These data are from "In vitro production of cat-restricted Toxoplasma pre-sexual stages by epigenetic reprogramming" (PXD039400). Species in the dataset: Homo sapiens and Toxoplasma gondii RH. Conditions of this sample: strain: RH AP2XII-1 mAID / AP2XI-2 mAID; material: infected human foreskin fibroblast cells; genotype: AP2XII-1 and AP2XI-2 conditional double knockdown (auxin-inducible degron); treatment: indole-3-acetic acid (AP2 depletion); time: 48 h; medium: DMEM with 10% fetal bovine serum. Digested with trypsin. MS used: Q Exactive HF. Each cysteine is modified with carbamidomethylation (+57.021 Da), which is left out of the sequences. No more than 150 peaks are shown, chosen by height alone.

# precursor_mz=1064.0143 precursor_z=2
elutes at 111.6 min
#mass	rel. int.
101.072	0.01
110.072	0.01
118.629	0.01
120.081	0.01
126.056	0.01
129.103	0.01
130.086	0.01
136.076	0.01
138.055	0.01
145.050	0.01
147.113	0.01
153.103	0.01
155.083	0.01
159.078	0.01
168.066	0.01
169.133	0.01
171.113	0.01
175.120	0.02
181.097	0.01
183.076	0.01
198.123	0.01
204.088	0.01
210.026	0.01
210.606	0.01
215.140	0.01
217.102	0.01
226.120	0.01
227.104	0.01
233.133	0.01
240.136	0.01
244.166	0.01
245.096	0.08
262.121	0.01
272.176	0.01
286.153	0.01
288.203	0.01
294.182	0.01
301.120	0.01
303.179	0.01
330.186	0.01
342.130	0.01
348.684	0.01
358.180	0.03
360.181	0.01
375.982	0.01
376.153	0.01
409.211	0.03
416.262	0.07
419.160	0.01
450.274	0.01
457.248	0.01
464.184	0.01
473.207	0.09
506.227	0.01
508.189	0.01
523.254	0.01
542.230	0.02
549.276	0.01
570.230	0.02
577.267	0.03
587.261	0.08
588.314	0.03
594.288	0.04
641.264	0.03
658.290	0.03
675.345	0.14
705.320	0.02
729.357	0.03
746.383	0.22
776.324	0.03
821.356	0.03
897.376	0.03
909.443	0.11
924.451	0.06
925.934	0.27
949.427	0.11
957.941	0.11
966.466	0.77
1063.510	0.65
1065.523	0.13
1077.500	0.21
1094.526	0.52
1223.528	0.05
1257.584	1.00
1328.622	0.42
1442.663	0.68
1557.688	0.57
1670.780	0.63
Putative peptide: LVPM[+15.9949]IDNAYQGYASGDLQR
Probability: 99%
Modified residues: oxidation on M4 | Calculated mass: 2126.0103 Da | Precursor error: +1.8 ppm | Explained intensity: 80% | Bond coverage: 15 of 18 | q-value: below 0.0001 | Neutral mass: 2126.014 Da
Peak identities:
| m/z | ion |
|---|---|
| 101.072 | Q immonium |
| 136.076 | Y immonium |
| 159.078 | int. AS |
| 175.120 | y1 |
| 217.102 | int. PM[+15.9949]-CO |
| 245.096 | int. PM[+15.9949] |
| 286.153 | y2-NH3 |
| 303.179 | y2 |
| 358.180 | int. PM[+15.9949]I |
| 376.153 | int. M[+15.9949]ID |
| 416.262 | y3 |
| 457.248 | b4 |
| 473.207 | int. PM[+15.9949]ID |
| 588.314 | y5 |
| 658.290 | int. PM[+15.9949]IDNA |
| 675.345 | y6 |
| 729.357 | y7-NH3 |
| 746.383 | y7 |
| 909.443 | y8 |
| 925.934 | y17-CH4SO 2+ |
| 949.427 | y9-NH3 |
| 957.941 | y17 2+ |
| 966.466 | y9 |
| 1077.500 | y10-NH3 |
| 1094.526 | y10 |
| 1257.584 | y11 |
| 1328.622 | y12 |
| 1442.663 | y13 |
| 1557.688 | y14 |
| 1670.780 | y15 |